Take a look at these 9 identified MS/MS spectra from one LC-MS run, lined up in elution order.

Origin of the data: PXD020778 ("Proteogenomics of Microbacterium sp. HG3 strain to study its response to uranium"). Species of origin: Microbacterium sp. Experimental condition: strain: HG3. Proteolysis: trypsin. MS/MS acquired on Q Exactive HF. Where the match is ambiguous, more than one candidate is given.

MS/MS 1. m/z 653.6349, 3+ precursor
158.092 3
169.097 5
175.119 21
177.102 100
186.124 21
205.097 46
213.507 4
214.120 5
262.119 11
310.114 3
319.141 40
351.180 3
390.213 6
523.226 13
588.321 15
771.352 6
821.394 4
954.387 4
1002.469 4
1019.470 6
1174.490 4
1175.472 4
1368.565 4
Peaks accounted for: 175.119 -> y1 +R, 588.321 -> y4 +QRE, 1019.470 -> y8, 771.352 -> y14^2+, 205.097 -> b2 +GF, 319.141 -> b3 +N, 158.092 -> y1-NH3, 1174.490 -> y10-NH3, 177.102 -> a2, 186.124 -> internal NV-CO, 214.120 -> internal NV, 262.119 -> internal FN, 310.114 -> internal HGD, 351.180 -> internal GGVH
Peptide: GFNVGGVHGDMGQDQRER
P(correct): 0.90
Error: +0.8 ppm
Backbone bonds with an ion: 6 of 17

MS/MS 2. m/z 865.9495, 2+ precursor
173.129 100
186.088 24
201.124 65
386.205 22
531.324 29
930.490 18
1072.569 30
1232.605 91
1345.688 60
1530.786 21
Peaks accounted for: 531.324 -> y4, 930.490 -> y8, 1072.569 -> y10 +AA, 1232.605 -> y11 +C(+57.02), 1345.688 -> y12 +I, 1530.786 -> y14 +GQ, 201.124 -> b2 +TV, 386.205 -> b4 +GQ, 173.129 -> a2, 186.088 -> internal GQ
Peptide: TVGQIC(+57.02)AANGIDDRLK
P(correct): 0.90
Error: +3.7 ppm
Backbone bonds with an ion: 6 of 15

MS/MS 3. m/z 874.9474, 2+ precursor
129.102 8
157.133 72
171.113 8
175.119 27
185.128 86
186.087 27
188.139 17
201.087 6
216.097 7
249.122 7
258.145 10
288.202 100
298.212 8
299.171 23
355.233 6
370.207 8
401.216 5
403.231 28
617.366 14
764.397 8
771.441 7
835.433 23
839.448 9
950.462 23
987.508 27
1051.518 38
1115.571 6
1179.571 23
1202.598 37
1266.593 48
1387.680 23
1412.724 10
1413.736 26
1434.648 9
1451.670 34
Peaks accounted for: 175.119 -> y1 +R, 288.202 -> y2 +L, 403.231 -> y3 +D, 617.366 -> y5 +TL, 764.397 -> y6 +M(+15.99), 835.433 -> y7 +A, 950.462 -> y8 +D, 1051.518 -> y9 +T, 1179.571 -> y10 +Q, 1266.593 -> y11 +S, 1451.670 -> y13 +GQ, 185.128 -> b2 +AI, 298.212 -> b3 +I, 355.233 -> b4 +G, 771.441 -> y7-CH4SO, 987.508 -> y9-CH4SO, 1115.571 -> y10-CH4SO, 1202.598 -> y11-CH4SO, 1387.680 -> y13-CH4SO, 1434.648 -> y13-NH3, 157.133 -> a2, 171.113 -> internal IG, 186.087 -> internal GQ, 216.097 -> internal QS, 299.171 -> internal IGQ
Peptide: AIIGQSQTDAM(+15.99)TLDLR
P(correct): 0.99
Error: +1.6 ppm
Backbone bonds with an ion: 13 of 15

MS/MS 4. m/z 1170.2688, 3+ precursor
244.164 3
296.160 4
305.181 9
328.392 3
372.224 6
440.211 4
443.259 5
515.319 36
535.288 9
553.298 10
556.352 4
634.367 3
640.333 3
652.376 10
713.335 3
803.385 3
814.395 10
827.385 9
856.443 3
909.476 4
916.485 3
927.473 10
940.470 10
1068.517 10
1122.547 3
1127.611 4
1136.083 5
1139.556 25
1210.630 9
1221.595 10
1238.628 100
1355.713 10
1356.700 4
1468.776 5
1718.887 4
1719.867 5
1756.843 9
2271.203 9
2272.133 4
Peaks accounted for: 305.181 -> y3 +ASK, 515.319 -> y5 +PI, 652.376 -> y6 +H, 1127.611 -> y11, 1355.713 -> y13 +NN, 1468.776 -> y14 +I, 1718.887 -> y16 +SY, 916.485 -> y17^2+ +I, 2271.203 -> y22, 1136.083 -> y22^2+, 713.335 -> b6, 827.385 -> b7 +N, 940.470 -> b8 +L, 1068.517 -> b9 +Q, 1139.556 -> b10 +A, 1238.628 -> b11 +V, 634.367 -> y6-H2O, 1122.547 -> b10-NH3, 1221.595 -> b11-NH3, 1210.630 -> a11, 296.160 -> internal PPT, 440.211 -> internal PPTGS, 553.298 -> internal PPTGSI
Peptide: HGIYNQNLQAVPPTGSISYINNSTSSIHPIASK
P(correct): 0.90
Error: +2.8 ppm
Backbone bonds with an ion: 14 of 32

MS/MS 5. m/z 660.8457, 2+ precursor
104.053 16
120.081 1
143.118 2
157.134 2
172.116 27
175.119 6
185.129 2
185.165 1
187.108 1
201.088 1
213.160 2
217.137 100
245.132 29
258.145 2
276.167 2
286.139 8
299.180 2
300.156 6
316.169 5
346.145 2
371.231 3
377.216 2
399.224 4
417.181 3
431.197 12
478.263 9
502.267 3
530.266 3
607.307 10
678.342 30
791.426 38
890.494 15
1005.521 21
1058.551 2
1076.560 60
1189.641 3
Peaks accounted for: 175.119 -> y1 +R, 276.167 -> y2 +T, 377.216 -> y3 +T, 478.263 -> y4 +T, 607.307 -> y5 +E, 678.342 -> y6 +A, 791.426 -> y7 +L, 890.494 -> y8 +V, 1005.521 -> y9 +D, 1076.560 -> y10 +A, 1189.641 -> y11 +I, 245.132 -> b2 +MI, 316.169 -> b3 +A, 431.197 -> b4 +D, 530.266 -> b5 +V, 1058.551 -> y10-H2O, 217.137 -> a2, 502.267 -> a5, 157.134 -> internal IA-CO, 185.129 -> internal IA, 185.165 -> internal VL-CO, 201.088 -> internal AE, 213.160 -> internal VL, 286.139 -> internal ADV, 300.156 -> internal IAD, 399.224 -> internal IADV, 104.053 -> M immonium
Peptide: MIADVLAETTTR
P(correct): 0.99
Error: +1.0 ppm
Backbone bonds with an ion: 11 of 11

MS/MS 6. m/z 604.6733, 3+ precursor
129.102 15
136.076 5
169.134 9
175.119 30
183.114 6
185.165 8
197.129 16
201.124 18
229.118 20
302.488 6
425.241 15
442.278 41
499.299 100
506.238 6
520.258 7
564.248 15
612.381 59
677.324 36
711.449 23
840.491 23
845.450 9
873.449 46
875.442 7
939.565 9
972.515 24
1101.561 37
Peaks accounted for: 175.119 -> y1 +R, 442.278 -> y4 +PAV, 499.299 -> y5 +G, 612.381 -> y6 +I, 711.449 -> y7 +V, 840.491 -> y8 +E, 939.565 -> y9 +V, 564.248 -> b4, 677.324 -> b5 +I, 873.449 -> b7 +PV, 972.515 -> b8 +V, 1101.561 -> b9 +E, 845.450 -> a7, 169.134 -> internal PV-CO, 197.129 -> internal PV, 201.124 -> internal DI-CO, 229.118 -> internal DI, 425.241 -> internal DIPV, 136.076 -> Y immonium
Peptide: ERYDIPVVEVIGPAVR
P(correct): 0.99
Error: +2.2 ppm
Backbone bonds with an ion: 9 of 15

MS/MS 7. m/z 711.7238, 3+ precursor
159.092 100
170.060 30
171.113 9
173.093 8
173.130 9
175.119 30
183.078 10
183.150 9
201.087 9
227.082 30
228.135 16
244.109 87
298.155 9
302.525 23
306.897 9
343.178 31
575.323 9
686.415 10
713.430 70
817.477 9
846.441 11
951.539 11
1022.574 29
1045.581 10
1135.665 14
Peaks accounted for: 175.119 -> y1 +R, 713.430 -> y7, 951.539 -> y9 +TH, 1022.574 -> y10 +A, 1135.665 -> y11 +L, 244.109 -> b2 +WG, 343.178 -> b3 +V, 171.113 -> internal LG, 173.093 -> internal AT, 183.078 -> internal EA-H2O, 201.087 -> internal EA, 228.135 -> internal VQ, 159.092 -> W immonium
Peptide: WGVVQLDEALATHPTLGGLR
P(correct): 0.90
Error: +5.5 ppm
Backbone bonds with an ion: 7 of 19

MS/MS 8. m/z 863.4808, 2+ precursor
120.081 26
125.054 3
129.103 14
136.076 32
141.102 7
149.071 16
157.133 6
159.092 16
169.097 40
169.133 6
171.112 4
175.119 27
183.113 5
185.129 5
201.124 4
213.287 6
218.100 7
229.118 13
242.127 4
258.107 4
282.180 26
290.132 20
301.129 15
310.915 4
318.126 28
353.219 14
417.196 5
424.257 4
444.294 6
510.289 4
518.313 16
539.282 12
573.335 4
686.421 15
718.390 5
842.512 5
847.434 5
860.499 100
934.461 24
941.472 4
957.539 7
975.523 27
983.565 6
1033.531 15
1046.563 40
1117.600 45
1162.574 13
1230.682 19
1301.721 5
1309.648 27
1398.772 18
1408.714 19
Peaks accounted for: 175.119 -> y1 +R, 860.499 -> y8, 975.523 -> y9 +D, 1046.563 -> y10 +A, 1117.600 -> y11 +A, 1230.682 -> y12 +L, 1301.721 -> y13 +A, 1398.772 -> y14 +P, 229.118 -> b2 +LD, 201.124 -> a2, 141.102 -> internal PA-CO, 157.133 -> internal AL-CO, 169.097 -> internal PA, 185.129 -> internal AL, 258.107 -> internal AAD, 282.180 -> internal PAL, 353.219 -> internal PALA, 424.257 -> internal PALAA, 539.282 -> internal PALAAD, 120.081 -> F immonium
Peptide: LDVPALAADPVSAAFIR
P(correct): 0.99
Error: +0.5 ppm
Backbone bonds with an ion: 9 of 16
Another precursor seems to contribute: WMVFEVSEAEPFVR/2 at m/z 863.42, with 318.126 -> b2, 417.196 -> b3, 718.390 -> y6, 847.434 -> y7, 934.461 -> y8, 1033.531 -> y9, 1162.574 -> y10, 1309.648 -> y11, 1408.714 -> y12

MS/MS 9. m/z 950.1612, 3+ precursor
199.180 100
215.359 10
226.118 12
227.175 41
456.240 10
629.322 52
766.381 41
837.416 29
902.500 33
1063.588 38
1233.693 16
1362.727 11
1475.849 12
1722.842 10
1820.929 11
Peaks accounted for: 629.322 -> y5, 766.381 -> y6 +H, 837.416 -> y7 +A, 1063.588 -> y9 +LL, 1233.693 -> y11 +GI, 1362.727 -> y12 +E, 1820.929 -> y16, 227.175 -> b2 +II, 456.240 -> b4 +ND, 199.180 -> a2, 226.118 -> internal PQ
Peptide: IINDPQTFVDETLEGILLAHPDELR
P(correct): 0.90
Error: -1.3 ppm
Backbone bonds with an ion: 9 of 24